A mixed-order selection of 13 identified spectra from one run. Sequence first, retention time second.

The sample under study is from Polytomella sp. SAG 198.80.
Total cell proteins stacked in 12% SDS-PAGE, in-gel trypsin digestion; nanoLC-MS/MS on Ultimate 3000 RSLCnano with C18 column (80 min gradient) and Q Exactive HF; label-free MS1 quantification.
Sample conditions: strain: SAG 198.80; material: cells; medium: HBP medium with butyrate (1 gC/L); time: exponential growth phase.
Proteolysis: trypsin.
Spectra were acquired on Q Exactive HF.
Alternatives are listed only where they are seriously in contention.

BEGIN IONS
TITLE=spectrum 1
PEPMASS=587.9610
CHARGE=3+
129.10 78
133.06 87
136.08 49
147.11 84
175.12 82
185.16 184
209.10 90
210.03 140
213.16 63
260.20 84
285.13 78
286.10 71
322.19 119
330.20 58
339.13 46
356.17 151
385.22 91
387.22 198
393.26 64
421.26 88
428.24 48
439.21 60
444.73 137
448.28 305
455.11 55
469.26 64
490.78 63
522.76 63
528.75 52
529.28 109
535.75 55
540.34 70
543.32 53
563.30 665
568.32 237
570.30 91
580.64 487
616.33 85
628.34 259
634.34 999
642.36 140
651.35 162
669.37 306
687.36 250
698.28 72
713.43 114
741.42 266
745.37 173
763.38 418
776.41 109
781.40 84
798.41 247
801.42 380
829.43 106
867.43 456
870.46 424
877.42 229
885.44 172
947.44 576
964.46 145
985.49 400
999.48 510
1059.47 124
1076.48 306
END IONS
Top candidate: VLAHFTESNEADSTLK (confident, 99%)
Interpreted peaks:
147.11	y1 +K
260.20	y2 +L
448.28	y4 +ST
563.30	y5 +D
634.34	y6 +A
763.38	y7 +E
877.42	y8 +N
964.46	y9 +S
213.16	b2 +VL
421.26	b4 +AH
568.32	b5 +F
669.37	b6 +T
798.41	b7 +E
885.44	b8 +S
999.48	b9 +N
129.10	y1-H2O
616.33	y6-H2O
745.37	y7-H2O
947.44	y9-NH3
1076.48	y10-NH3
651.35	b6-H2O
867.43	b8-H2O
185.16	a2
393.26	a4
209.10	AH internal
285.13	HF internal
322.19	LAH internal
356.17	AHF internal
469.26	LAHF internal
Recorded at 15.8 min

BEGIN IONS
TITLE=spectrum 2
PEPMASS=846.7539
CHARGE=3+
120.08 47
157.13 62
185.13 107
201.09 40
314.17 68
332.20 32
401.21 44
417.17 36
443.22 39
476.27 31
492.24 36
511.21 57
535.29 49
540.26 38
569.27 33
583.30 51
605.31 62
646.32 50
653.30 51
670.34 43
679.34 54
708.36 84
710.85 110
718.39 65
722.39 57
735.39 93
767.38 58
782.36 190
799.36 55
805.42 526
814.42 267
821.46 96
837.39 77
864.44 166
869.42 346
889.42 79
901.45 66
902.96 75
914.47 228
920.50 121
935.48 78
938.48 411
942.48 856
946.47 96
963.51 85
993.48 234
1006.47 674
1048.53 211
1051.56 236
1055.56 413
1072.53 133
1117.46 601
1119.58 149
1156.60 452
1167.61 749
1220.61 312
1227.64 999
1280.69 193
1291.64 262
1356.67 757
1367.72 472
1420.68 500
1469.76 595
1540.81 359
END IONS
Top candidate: LAEEGFSLSALEATLHSIEFAM[+15.9949]R (confident, 99%)
Interpreted peaks:
540.26	y4
869.42	y7 +SIE
1006.47	y8 +H
1119.58	y9 +L
1220.61	y10 +T
1291.64	y11 +A
646.32	y11++
1420.68	y12 +E
710.85	y12++
767.38	y13++ +L
902.96	y16++ +LSA
946.47	y17++ +S
1048.53	y19++ +GF
185.13	b2 +LA
314.17	b3 +E
443.22	b4 +E
935.48	b18++
718.39	y6-CH4SO
805.42	y7-CH4SO
942.48	y8-CH4SO
1055.56	y9-CH4SO
1156.60	y10-CH4SO
1227.64	y11-CH4SO
735.39	y13-CH4SO++
1540.81	y14-CH4SO
157.13	a2
120.08	imm(F)
Recorded at 63.7 min

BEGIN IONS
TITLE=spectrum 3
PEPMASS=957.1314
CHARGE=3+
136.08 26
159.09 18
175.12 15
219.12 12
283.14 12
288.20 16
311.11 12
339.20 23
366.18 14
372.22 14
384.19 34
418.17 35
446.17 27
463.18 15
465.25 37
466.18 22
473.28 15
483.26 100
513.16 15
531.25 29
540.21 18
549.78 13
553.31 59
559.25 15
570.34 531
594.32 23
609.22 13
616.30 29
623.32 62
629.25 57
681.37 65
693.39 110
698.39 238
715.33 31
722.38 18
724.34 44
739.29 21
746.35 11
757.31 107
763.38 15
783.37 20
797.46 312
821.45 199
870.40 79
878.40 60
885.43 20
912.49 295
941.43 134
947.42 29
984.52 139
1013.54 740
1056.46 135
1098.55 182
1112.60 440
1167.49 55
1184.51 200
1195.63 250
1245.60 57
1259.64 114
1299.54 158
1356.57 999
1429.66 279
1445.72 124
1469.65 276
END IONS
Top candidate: VPASQPIQYNFDSYM[+15.9949]VTDVQPGQLR (confident, 98%)
Interpreted peaks:
175.12	y1 +R
288.20	y2 +L
473.28	y4 +GQ
570.34	y5 +P
698.39	y6 +Q
797.46	y7 +V
912.49	y8 +D
1013.54	y9 +T
1112.60	y10 +V
1259.64	y11 +M[+15.9949]
483.26	b5
693.39	b7 +PI
821.45	b8 +Q
984.52	b9 +Y
1098.55	b10 +N
553.31	y5-NH3
681.37	y6-NH3
465.25	b5-H2O
1429.66	b13-H2O
283.14	QPG internal
311.11	YM[+15.9949] internal
339.20	QPI internal
384.19	PASQ internal
463.18	M[+15.9949]VTD internal
513.16	DSYM[+15.9949] internal
540.21	YNFD internal
594.32	PASQPI internal
763.38	PIQYNF internal
136.08	imm(Y)
Probable second peptide in the scan: GSDWLGDQDAIQYMC[+57.0215]R/2 at m/z 957.91, with b4 446.17, b5 559.25, y4 629.25, y5 757.31, y6 870.40, y8 1056.46, y9 1184.51, y10 1299.54, y11 1356.57, y12 1469.65
Recorded at 39.9 min

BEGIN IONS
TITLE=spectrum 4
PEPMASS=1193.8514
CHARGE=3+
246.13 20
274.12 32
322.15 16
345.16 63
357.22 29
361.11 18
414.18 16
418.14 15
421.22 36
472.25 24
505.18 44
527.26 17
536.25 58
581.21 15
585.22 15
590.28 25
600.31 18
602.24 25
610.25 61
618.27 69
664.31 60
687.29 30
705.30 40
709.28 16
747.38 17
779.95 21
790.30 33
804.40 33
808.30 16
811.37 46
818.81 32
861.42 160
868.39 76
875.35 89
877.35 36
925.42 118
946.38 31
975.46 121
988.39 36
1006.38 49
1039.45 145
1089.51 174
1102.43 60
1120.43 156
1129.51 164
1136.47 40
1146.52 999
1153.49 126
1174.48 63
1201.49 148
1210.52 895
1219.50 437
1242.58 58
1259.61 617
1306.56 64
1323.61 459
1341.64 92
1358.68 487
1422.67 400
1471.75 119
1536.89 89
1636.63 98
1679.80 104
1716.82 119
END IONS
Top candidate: C[+57.0215]LAC[+57.0215]LSGDENVC[+57.0215]EAGYTGSIVLGNNGGFQDVM[+15.9949]R (confident, 99%)
Interpreted peaks:
322.15	y2 +M[+15.9949]R
421.22	y3 +V
536.25	y4 +D
664.31	y5 +Q
811.37	y6 +F
868.39	y7 +G
925.42	y8 +G
1039.45	y9 +N
1153.49	y10 +N
1210.52	y11 +G
1323.61	y12 +L
1422.67	y13 +V
1679.80	y16 +GSI
274.12	b2 +C[+57.0215]L
345.16	b3 +A
505.18	b4 +C[+57.0215]
618.27	b5 +L
705.30	b6 +S
877.35	b8 +GD
1006.38	b9 +E
1120.43	b10 +N
1219.50	b11 +V
1636.63	b15
357.22	y3-CH4SO
472.25	y4-CH4SO
600.31	y5-CH4SO
747.38	y6-CH4SO
804.40	y7-CH4SO
861.42	y8-CH4SO
975.46	y9-CH4SO
1089.51	y10-CH4SO
1136.47	y10-NH3
1146.52	y11-CH4SO
1259.61	y12-CH4SO
1306.56	y12-NH3
1358.68	y13-CH4SO
1471.75	y14-CH4SO
687.29	b6-H2O
988.39	b9-H2O
1102.43	b10-H2O
1201.49	b11-H2O
246.13	a2
590.28	a5
361.11	C[+57.0215]EA internal
418.14	C[+57.0215]EAG internal
Recorded at 43.1 min

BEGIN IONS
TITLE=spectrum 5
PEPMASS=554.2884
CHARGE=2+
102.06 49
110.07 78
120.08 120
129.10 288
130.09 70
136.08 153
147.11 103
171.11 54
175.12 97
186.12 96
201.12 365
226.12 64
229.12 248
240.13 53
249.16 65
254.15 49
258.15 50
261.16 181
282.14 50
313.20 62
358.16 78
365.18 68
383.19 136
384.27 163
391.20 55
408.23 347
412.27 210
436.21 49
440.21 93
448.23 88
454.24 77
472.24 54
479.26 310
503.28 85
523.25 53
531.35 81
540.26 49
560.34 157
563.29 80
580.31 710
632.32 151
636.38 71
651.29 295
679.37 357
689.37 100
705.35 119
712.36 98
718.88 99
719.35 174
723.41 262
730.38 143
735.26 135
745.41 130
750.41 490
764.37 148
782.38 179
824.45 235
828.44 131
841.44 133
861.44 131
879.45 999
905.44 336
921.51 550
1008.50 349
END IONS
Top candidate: VEEAVTAFNK (confident, 99%)
Interpreted peaks:
147.11	y1 +K
261.16	y2 +N
408.23	y3 +F
479.26	y4 +A
580.31	y5 +T
679.37	y6 +V
750.41	y7 +A
879.45	y8 +E
1008.50	y9 +E
229.12	b2 +VE
358.16	b3 +E
129.10	y1-H2O
130.09	y1-NH3
391.20	y3-NH3
563.29	y5-NH3
282.14	y5-NH3++
861.44	y8-H2O
201.12	a2
171.11	AV internal
102.06	imm(E)
120.08	imm(F)
Recorded at 15.1 min

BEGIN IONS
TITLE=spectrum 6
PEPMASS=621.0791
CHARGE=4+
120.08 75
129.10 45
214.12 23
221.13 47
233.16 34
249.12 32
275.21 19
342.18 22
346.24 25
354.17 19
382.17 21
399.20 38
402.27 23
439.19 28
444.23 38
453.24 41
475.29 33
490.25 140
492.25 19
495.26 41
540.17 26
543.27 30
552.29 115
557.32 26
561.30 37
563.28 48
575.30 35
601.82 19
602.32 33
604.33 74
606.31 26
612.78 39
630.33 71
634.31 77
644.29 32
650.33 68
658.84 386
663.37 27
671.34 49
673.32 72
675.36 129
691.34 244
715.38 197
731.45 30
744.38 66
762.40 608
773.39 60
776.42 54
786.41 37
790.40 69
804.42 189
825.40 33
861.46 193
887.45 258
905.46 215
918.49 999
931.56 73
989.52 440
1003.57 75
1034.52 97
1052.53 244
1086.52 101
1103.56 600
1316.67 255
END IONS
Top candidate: SKFEAAGITFIGGVNAGVSAEEAKK (confident, 98%)
Interpreted peaks:
275.21	y2 +KK
346.24	y3 +A
475.29	y4 +E
604.33	y5 +E
675.36	y6 +A
762.40	y7 +S
861.46	y8 +V
918.49	y9 +G
989.52	y10 +A
495.26	y10++
1103.56	y11 +N
552.29	y11++
601.82	y12++ +V
630.33	y13++ +G
1316.67	y14 +G
658.84	y14++
715.38	y15++ +I
492.25	b4
563.28	b5 +A
634.31	b6 +A
691.34	b7 +G
804.42	b8 +I
905.46	b9 +T
453.24	b9++
1052.53	b10 +F
129.10	y1-H2O
744.38	y7-H2O
543.27	y11-H2O++
650.33	y14-NH3++
673.32	b7-H2O
786.41	b8-H2O
887.45	b9-H2O
444.23	b9-H2O++
1034.52	b10-H2O
773.39	b16-H2O++
776.42	a8
214.12	VN internal
221.13	TF-CO internal
249.12	TF internal
342.18	GVNA internal
120.08	imm(F)
Recorded at 33.4 min

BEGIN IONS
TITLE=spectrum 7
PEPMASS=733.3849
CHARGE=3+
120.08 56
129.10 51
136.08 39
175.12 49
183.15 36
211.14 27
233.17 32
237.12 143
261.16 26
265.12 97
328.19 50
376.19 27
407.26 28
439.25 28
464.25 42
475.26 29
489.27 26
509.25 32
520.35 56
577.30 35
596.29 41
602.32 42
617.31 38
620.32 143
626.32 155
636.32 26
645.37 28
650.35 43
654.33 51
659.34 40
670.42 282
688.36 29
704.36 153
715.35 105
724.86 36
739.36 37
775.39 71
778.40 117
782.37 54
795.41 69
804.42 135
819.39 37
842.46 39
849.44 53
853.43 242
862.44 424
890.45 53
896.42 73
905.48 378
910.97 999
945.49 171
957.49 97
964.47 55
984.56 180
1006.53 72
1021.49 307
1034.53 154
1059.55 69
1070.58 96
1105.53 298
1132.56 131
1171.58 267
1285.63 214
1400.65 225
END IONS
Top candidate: TYLPPIIDNHETAITMAAAR (fairly confident, 90%)
Interpreted peaks:
175.12	y1 +R
620.32	y6
905.48	y9 +TAI
1034.53	y10 +E
1171.58	y11 +H
1285.63	y12 +N
1400.65	y13 +D
862.44	y16++ +PII
910.97	y17++ +P
265.12	b2 +TY
475.26	b4 +LP
509.25	y10-NH3++
577.30	y11-H2O++
853.43	y16-H2O++
724.86	b13-NH3++
237.12	a2
183.15	LP-CO internal
211.14	LP internal
439.25	PIID internal
650.35	PPIIDN internal
136.08	imm(Y)
Recorded at 38.8 min

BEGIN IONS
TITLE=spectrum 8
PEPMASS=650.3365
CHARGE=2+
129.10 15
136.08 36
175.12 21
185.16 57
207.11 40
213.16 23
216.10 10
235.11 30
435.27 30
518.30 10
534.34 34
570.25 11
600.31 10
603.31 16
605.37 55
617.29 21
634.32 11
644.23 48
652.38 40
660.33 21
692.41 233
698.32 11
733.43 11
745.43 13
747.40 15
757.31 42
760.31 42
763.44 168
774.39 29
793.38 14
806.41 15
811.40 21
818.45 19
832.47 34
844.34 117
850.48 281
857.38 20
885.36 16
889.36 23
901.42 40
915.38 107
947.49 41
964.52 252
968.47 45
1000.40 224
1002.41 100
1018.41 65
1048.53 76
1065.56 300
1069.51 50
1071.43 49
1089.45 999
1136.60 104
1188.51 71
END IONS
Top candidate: YATNSASAVLFR (confident, 99%)
Interpreted peaks:
175.12	y1 +R
435.27	y3 +LF
534.34	y4 +V
605.37	y5 +A
692.41	y6 +S
763.44	y7 +A
850.48	y8 +S
964.52	y9 +N
1065.56	y10 +T
1136.60	y11 +A
235.11	b2 +YA
745.43	y7-H2O
947.49	y9-NH3
1048.53	y10-NH3
207.11	a2
185.16	VL-CO internal
213.16	VL internal
216.10	TN internal
136.08	imm(Y)
Recorded at 26.5 min

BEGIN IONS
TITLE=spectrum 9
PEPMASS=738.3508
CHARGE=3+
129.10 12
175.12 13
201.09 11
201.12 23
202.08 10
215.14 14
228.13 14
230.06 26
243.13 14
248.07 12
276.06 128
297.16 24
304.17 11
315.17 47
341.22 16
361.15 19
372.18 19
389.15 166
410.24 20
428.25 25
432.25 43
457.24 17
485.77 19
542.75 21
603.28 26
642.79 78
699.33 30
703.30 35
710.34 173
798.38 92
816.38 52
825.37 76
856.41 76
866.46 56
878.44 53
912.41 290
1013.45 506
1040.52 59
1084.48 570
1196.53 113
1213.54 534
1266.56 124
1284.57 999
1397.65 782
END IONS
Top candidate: C[+57.0215]DLLNSIIAEATSDYDREK (confident, 99%)
Interpreted peaks:
432.25	y3 +REK
710.34	y5 +YD
825.37	y6 +D
912.41	y7 +S
1013.45	y8 +T
1084.48	y9 +A
542.75	y9++
1213.54	y10 +E
1284.57	y11 +A
642.79	y11++
1397.65	y12 +I
699.33	y12++
856.41	y15++ +NSI
276.06	b2 +C[+57.0215]D
389.15	b3 +L
703.30	b6 +LNS
129.10	y1-H2O
1266.56	y11-H2O
798.38	b7-H2O
248.07	a2
361.15	a3
201.09	AE internal
201.12	SI internal
228.13	LN internal
297.16	LNS-H2O internal
315.17	LNS internal
341.22	LLN internal
Recorded at 57.9 min

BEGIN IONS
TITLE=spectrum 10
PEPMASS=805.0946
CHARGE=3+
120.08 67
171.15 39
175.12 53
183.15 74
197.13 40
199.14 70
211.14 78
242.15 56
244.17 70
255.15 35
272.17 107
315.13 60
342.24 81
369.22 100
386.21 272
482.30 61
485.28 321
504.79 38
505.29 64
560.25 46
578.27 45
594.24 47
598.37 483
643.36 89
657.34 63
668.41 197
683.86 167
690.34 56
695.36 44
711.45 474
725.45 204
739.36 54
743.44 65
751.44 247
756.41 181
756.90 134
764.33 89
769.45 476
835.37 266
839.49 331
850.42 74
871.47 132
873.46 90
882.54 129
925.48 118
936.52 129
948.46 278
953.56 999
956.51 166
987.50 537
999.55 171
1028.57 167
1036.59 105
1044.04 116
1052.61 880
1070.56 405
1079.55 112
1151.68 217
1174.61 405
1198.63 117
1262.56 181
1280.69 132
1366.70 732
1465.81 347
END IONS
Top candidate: AAVFGC[+57.0215]TGAIGQEVVNQLLVNPR (confident, 99%)
Interpreted peaks:
175.12	y1 +R
272.17	y2 +P
386.21	y3 +N
485.28	y4 +V
598.37	y5 +L
711.45	y6 +L
839.49	y7 +Q
953.56	y8 +N
1052.61	y9 +V
1151.68	y10 +V
1465.81	y13 +GQE
242.15	b3 +AAV
764.33	b8
835.37	b9 +A
948.46	b10 +I
1262.56	b13 +GQE
255.15	y2-NH3
936.52	y8-NH3
171.15	VV-CO internal
199.14	VV internal
315.13	GQE internal
120.08	imm(F)
Recorded at 56.2 min

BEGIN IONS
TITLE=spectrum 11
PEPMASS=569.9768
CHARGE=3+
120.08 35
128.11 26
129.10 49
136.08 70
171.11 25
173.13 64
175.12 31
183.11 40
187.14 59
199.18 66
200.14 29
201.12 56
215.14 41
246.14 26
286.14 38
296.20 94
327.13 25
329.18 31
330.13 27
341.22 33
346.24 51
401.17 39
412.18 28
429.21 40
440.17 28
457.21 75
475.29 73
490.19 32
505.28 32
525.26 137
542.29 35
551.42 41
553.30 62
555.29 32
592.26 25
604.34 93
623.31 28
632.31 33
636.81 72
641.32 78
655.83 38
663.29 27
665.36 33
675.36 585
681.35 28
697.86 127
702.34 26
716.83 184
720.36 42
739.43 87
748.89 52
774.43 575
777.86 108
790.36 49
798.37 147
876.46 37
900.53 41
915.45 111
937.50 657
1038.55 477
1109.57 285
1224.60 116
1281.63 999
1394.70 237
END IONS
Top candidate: VTLLGDATYVAEEAKK (confident, 99%)
Interpreted peaks:
346.24	y3 +AKK
475.29	y4 +E
604.34	y5 +E
675.36	y6 +A
774.43	y7 +V
937.50	y8 +Y
1038.55	y9 +T
1109.57	y10 +A
555.29	y10++
1224.60	y11 +D
1281.63	y12 +G
641.32	y12++
1394.70	y13 +L
697.86	y13++
201.12	b2 +VT
129.10	y1-H2O
329.18	y6-H2O++
632.31	y12-H2O++
183.11	b2-H2O
296.20	b3-H2O
173.13	a2
171.11	LG internal
187.14	TL-CO internal
200.14	AK internal
215.14	TL internal
286.14	LGD internal
330.13	AEE internal
401.17	AEEA internal
136.08	imm(Y)
Recorded at 33.1 min

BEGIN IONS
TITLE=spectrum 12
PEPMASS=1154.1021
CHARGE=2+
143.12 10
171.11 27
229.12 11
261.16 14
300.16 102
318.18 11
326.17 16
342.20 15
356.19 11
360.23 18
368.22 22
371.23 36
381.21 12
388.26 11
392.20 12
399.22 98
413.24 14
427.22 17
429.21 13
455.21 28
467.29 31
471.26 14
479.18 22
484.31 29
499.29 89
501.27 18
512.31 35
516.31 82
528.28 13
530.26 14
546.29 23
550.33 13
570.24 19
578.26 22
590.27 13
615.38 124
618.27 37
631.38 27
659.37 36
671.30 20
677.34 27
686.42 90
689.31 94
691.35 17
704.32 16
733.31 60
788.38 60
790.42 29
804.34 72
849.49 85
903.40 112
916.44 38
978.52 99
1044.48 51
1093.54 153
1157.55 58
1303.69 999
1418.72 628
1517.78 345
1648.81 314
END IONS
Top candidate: GLEVLFMVDPIDEYAVQQLK (confident, 99%)
Interpreted peaks:
388.26	y3 +QLK
516.31	y4 +Q
615.38	y5 +V
686.42	y6 +A
849.49	y7 +Y
978.52	y8 +E
1093.54	y9 +D
1303.69	y11 +PI
1418.72	y12 +D
1517.78	y13 +V
1648.81	y14 +M
171.11	b2 +GL
300.16	b3 +E
399.22	b4 +V
512.31	b5 +L
659.37	b6 +F
790.42	b7 +M
371.23	y3-NH3
499.29	y4-NH3
381.21	b4-H2O
143.12	a2
484.31	a5
631.38	a6
229.12	EV internal
261.16	LF internal
326.17	DPI internal
342.20	LEV internal
356.19	VQQ internal
360.23	VLF internal
392.20	LFM internal
455.21	PIDE internal
479.18	DEYA internal
618.27	PIDEY internal
689.31	PIDEYA internal
Recorded at 64.7 min

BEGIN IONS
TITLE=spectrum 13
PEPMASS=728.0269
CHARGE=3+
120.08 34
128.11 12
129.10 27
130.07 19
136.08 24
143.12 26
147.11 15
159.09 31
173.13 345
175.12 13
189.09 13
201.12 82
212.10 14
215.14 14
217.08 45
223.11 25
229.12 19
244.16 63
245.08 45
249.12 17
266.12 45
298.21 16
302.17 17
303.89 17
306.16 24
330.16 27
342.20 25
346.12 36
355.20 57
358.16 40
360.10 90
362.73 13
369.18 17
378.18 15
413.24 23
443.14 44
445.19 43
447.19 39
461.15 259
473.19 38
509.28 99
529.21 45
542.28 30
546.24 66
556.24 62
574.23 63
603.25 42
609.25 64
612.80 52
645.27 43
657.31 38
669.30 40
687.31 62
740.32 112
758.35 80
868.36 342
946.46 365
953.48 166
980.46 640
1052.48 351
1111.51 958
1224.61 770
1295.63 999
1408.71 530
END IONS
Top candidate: SITDEDILALMNDELHQPK (confident, 99%)
Interpreted peaks:
147.11	y1 +K
244.16	y2 +P
509.28	y4 +HQ
980.46	y8
1111.51	y9 +M
1224.61	y10 +L
612.80	y10++
1295.63	y11 +A
1408.71	y12 +L
201.12	b2 +SI
302.17	b3 +T
546.24	b5 +DE
129.10	y1-H2O
355.20	y3-NH3
173.13	a2
189.09	TD-CO internal
215.14	IT internal
217.08	TD internal
229.12	DI internal
245.08	DE internal
266.12	HQ internal
298.21	ILA internal
330.16	ITD internal
342.20	DIL internal
346.12	TDE internal
358.16	EDI internal
360.10	DED internal
413.24	DILA internal
461.15	TDED internal
473.19	DEDI internal
Recorded at 53.6 min